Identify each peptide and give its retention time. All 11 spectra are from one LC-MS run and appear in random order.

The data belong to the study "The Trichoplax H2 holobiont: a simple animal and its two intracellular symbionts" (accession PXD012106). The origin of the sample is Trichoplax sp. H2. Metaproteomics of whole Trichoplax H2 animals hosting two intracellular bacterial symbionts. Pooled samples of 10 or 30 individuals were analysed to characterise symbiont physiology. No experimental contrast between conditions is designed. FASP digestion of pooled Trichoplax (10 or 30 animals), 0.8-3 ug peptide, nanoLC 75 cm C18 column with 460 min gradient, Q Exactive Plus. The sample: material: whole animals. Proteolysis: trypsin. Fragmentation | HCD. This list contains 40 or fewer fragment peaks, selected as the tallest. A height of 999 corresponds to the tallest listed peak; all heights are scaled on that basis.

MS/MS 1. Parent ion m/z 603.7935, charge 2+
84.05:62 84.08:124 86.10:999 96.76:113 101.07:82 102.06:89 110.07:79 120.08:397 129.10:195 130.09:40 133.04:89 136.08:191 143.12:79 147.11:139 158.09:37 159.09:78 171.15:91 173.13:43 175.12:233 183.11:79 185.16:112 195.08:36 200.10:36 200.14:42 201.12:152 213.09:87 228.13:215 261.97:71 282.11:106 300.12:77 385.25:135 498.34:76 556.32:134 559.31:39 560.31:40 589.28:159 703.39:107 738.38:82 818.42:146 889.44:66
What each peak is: {"175.12": "y1 +R", "385.25": "y3 +PL", "556.32": "y5 +GN", "703.39": "y6 +F", "818.42": "y7 +D", "158.09": "y1-17", "213.09": "b2-18", "300.12": "b3-18", "86.10": "L/I immonium", "120.08": "F immonium"}
Top hit: (ac)-TSSADFGNPLR, 0.99
RT (min): 203.7

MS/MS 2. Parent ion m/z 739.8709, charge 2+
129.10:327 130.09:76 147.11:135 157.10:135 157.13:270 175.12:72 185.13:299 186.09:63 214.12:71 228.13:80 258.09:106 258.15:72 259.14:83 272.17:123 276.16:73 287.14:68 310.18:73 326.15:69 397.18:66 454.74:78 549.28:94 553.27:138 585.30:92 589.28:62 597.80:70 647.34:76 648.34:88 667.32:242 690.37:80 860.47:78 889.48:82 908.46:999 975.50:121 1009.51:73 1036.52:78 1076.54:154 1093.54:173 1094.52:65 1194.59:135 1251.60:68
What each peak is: {"175.12": "y1 +R", "272.17": "y2 +P", "549.28": "y4 +NY", "648.34": "y5 +V", "908.46": "y7 +PY", "454.74": "y7^2+", "1036.52": "y8 +Q", "1093.54": "y9 +G", "1194.59": "y10 +T", "597.80": "y10^2+", "1251.60": "y11 +G", "157.10": "b2 +GV", "228.13": "b3 +A", "589.28": "y10-17^2+", "553.27": "b7-18", "129.10": "a2", "186.09": "GQ internal", "214.12": "VN internal", "287.14": "TGQ internal"}
Top hit: GVAGTGQPYVNYPR, 0.99
Looks chimeric with: SGPC(cam)TDAVETAIEK, charge 2, m/z 739.34; its peaks: y1 147.11, y2 276.16, y6 690.37, y8 860.47, y9 975.50, y10 1076.54
RT (min): 127.5

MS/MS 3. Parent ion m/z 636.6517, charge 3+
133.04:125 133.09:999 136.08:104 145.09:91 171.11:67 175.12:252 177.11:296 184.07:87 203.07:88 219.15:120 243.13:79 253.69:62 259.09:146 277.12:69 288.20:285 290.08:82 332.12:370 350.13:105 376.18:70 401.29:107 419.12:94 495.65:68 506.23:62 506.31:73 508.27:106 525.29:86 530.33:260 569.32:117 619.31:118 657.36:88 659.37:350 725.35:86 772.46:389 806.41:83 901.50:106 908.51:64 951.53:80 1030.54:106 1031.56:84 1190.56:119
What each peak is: {"175.12": "y1 +R", "288.20": "y2 +I", "401.29": "y3 +I", "530.33": "y4 +E", "659.37": "y5 +E", "772.46": "y6 +L", "901.50": "y7 +E", "1030.54": "y8 +E", "1190.56": "y9 +C(cam)", "203.07": "b2 +DS", "350.13": "b3 +F", "506.23": "b5 +VG", "619.31": "b6 +I", "332.12": "b3-18", "171.11": "GI internal", "259.09": "EE internal", "290.08": "C(cam)E internal", "133.04": "C(cam) immonium"}
Top hit: DSFVGIVC(cam)EELEEIIR, 0.99
RT (min): 429.0

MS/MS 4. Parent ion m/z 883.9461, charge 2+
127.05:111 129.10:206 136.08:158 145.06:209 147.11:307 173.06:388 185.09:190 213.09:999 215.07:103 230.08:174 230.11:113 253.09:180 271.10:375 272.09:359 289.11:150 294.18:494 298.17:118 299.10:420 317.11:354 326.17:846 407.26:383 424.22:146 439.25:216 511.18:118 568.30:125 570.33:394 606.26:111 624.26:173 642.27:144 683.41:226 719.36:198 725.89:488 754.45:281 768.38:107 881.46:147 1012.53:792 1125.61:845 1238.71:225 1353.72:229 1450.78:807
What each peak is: {"147.11": "y1 +K", "294.18": "y2 +F", "407.26": "y3 +L", "570.33": "y4 +Y", "683.41": "y5 +L", "754.45": "y6 +A", "1012.53": "y8 +EE", "1125.61": "y9 +I", "1238.71": "y10 +I", "1353.72": "y11 +D", "1450.78": "y12 +P", "725.89": "y12^2+", "173.06": "b2 +GD", "230.08": "b3 +G", "317.11": "b4 +S", "642.27": "b7 +PDI", "129.10": "y1-18", "299.10": "b4-18", "511.18": "b6-18", "624.26": "b7-18", "145.06": "a2", "289.11": "a4", "185.09": "SP internal", "213.09": "PD internal", "326.17": "PDI internal", "439.25": "PDII internal", "568.30": "PDIIE internal", "136.08": "Y immonium"}
Top hit: GDGSPDIIEEALYLFK, 0.99
RT (min): 419.6

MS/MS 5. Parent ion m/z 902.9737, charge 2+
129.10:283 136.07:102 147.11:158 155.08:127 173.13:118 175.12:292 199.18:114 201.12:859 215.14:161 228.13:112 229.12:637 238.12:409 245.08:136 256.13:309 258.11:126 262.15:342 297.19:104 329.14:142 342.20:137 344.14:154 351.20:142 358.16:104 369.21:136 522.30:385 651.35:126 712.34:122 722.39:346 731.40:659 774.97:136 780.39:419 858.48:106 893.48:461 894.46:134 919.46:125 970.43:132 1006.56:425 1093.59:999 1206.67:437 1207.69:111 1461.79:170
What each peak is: {"175.12": "y1 +R", "262.15": "y2 +S", "522.30": "y4 +FL", "651.35": "y5 +E", "780.39": "y6 +E", "893.48": "y7 +I", "1006.56": "y8 +L", "1093.59": "y9 +S", "1206.67": "y10 +I", "1461.79": "y13 +PGT", "731.40": "y13^2+", "229.12": "b2 +DL", "344.14": "b3 +D", "712.34": "b7", "722.39": "y13-18^2+", "201.12": "a2", "894.46": "parent-17^2+", "155.08": "PG internal", "215.14": "TI internal", "238.12": "PGT-18 internal", "256.13": "PGT internal", "369.21": "PGTI internal"}
Top hit: DLDPGTISLIEEFLSR, 0.99
RT (min): 426.7

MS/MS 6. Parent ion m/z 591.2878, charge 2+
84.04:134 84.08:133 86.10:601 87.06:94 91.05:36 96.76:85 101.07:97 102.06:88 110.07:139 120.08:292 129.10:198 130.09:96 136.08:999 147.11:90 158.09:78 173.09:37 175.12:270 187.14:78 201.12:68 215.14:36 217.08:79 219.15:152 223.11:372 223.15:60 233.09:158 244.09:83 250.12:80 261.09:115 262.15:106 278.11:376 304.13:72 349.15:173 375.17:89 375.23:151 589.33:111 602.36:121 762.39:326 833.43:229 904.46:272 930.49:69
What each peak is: {"175.12": "y1 +R", "262.15": "y2 +S", "375.23": "y3 +L", "602.36": "y5 +NL", "762.39": "y6 +C(cam)", "833.43": "y7 +A", "904.46": "y8 +A", "278.11": "b2 +YN", "349.15": "b3 +A", "158.09": "y1-17", "261.09": "b2-17", "250.12": "a2", "201.12": "LS internal", "86.10": "L/I immonium", "87.06": "N immonium", "136.08": "Y immonium"}
Top hit: YNAAC(cam)NLLSR, 0.99
RT (min): 118.8

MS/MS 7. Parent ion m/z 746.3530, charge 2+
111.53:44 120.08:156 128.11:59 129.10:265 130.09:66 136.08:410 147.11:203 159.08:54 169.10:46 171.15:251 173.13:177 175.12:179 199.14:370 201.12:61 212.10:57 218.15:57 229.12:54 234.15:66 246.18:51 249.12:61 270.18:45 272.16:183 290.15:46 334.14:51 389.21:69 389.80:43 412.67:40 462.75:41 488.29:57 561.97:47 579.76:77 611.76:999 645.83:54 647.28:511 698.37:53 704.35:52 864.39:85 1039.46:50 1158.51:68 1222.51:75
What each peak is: {"175.12": "y1 +R", "290.15": "y2 +D", "389.21": "y3 +V", "488.29": "y4 +V", "704.35": "y6 +SE", "864.39": "y7 +C(cam)", "1222.51": "y10 +PNM(ox)", "611.76": "y10^2+", "647.28": "y11^2+ +A", "199.14": "b2 +VV", "270.18": "b3 +A", "579.76": "y10-64^2+", "171.15": "a2", "169.10": "AP internal", "201.12": "EV-28 internal", "212.10": "PN internal", "229.12": "EV internal"}
Top hit: VVAPNM(ox)C(cam)SEVVDR, 0.99
RT (min): 105.2

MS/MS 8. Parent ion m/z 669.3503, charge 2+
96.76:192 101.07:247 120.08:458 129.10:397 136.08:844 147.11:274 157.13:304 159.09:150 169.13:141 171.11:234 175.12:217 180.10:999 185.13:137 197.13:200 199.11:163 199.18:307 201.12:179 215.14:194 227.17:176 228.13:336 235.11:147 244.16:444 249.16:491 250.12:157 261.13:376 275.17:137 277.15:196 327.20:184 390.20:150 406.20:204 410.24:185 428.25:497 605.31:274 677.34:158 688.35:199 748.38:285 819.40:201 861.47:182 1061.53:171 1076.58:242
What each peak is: {"175.12": "y1 +R", "677.34": "y7", "748.38": "y8 +A", "819.40": "y9 +A", "1061.53": "y11 +EL", "277.15": "b2 +YI", "406.20": "b3 +E", "249.16": "a2", "228.13": "VAG internal", "136.08": "Y immonium"}
Top hit: YIELAAGSVAGMR, 0.99
RT (min): 192.8

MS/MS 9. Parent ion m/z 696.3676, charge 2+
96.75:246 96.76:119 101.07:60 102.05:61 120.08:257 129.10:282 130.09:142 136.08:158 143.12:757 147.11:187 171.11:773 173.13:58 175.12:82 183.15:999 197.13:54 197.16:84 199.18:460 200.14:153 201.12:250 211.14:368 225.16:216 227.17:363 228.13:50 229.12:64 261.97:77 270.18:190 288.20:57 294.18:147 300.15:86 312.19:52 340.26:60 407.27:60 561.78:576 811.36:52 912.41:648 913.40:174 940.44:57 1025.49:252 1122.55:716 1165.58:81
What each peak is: {"147.11": "y1 +K", "294.18": "y2 +F", "407.27": "y3 +L", "811.36": "y6 +C(cam)DE", "912.41": "y7 +T", "1025.49": "y8 +I", "1122.55": "y9 +P", "561.78": "y9^2+", "171.11": "b2 +GI", "270.18": "b3 +V", "129.10": "y1-18", "130.09": "y1-17", "143.12": "a2", "183.15": "PI-28 internal", "197.13": "VP internal", "211.14": "PI internal", "312.19": "PIT internal", "102.05": "E immonium", "120.08": "F immonium"}
Top hit: GIVPITC(cam)DELFK, 0.99
RT (min): 259.4

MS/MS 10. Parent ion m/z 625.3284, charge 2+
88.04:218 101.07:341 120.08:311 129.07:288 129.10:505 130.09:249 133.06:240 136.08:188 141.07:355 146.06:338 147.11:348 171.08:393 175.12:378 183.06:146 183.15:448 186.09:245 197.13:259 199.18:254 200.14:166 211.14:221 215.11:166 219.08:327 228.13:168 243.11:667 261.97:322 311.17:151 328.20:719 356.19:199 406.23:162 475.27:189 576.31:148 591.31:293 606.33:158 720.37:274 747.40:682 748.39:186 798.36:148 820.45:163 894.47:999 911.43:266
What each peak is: {"147.11": "y1 +K", "406.23": "y4 +STA", "591.31": "y6 +GQ", "747.40": "y8 +GV", "894.47": "y9 +F", "129.07": "b2 +GA", "186.09": "b3 +G", "243.11": "b4 +G", "356.19": "b5 +I", "129.10": "y1-18", "130.09": "y1-17", "200.14": "y2-18", "101.07": "a2", "215.11": "a4", "328.20": "a5", "228.13": "GGI internal", "120.08": "F immonium"}
Top hit: GAGGIFGVGQSTAK, 0.99
RT (min): 126.1

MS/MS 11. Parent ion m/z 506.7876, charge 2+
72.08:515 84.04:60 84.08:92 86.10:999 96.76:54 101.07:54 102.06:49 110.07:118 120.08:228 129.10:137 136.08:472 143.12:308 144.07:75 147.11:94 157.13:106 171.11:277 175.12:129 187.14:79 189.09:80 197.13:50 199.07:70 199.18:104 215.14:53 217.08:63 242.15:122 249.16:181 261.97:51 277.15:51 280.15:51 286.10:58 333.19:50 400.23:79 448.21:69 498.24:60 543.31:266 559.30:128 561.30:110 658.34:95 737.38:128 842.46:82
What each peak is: {"147.11": "y1 +K", "543.31": "y5", "658.34": "y6 +D", "842.46": "y8 +AI", "171.11": "b2 +VA", "242.15": "b3 +A", "129.10": "y1-18", "143.12": "a2", "72.08": "V immonium", "84.08": "K-17 immonium", "86.10": "L/I immonium"}
Top hit: VAAIDPDAIK, 0.99
RT (min): 128.0